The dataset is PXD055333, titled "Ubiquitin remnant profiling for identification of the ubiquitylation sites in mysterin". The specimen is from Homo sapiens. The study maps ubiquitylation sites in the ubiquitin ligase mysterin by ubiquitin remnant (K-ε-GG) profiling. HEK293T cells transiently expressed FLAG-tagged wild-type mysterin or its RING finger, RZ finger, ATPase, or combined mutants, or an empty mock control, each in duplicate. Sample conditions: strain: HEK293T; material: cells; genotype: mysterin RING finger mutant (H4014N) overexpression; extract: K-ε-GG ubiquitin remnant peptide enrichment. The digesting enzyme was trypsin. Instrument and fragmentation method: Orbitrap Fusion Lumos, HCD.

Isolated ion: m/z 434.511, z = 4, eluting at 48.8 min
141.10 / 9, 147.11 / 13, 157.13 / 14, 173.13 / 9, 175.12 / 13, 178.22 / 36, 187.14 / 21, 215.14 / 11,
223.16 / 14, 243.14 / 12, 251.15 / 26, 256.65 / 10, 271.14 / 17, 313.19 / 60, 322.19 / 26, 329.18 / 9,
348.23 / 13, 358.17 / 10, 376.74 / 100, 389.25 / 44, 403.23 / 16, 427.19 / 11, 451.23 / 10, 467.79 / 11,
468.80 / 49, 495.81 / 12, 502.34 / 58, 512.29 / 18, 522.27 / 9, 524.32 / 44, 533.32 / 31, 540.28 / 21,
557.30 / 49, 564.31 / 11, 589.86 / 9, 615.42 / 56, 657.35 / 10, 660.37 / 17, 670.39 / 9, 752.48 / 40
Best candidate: LKGSGNLEAIHIIK[GG]K
Est. probability: 0.95
Measured neutral mass: 1734.015 Da
Fragment assignments: 376.74 is y5++; 502.34 is y3; 615.42 is y4; 557.30 is b6; 468.80 is y7++; 524.32 is y8-H2O++; 389.25 is y2; 752.48 is y5; 533.32 is y8++; 322.19 is internal AIH; 251.15 is internal IH; 540.28 is b6-NH3; 223.16 is internal IH-CO; 147.11 is y1; 243.14 is internal LE; 215.14 is internal LE-CO; 451.23 is internal EAIH; 589.86 is y9++; 670.39 is b7; 141.10 is b3-H2O++